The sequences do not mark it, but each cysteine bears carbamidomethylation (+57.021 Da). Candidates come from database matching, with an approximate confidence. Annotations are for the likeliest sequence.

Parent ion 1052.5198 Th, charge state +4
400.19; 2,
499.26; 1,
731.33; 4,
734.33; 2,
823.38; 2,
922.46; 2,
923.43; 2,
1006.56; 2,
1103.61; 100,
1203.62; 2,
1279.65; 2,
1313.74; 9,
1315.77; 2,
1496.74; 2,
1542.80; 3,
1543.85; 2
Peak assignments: b7-H2O 734.33 | b8 823.38 | b17-NH3++ 923.43 | y9 1006.56 | y10 1103.61 | b12 1279.65 | y12 1313.74 | y15 1542.80
Top hit: SGTLTYEAVKQTTDYGFGQSTCVGIGGDPIPGSNFIDILK - 60%

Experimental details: The sample was sourced from Salmonella enterica subsp. enterica serovar Typhimurium str. 14028S. The sample was digested using trypsin. Mass spectrometer: Q Exactive.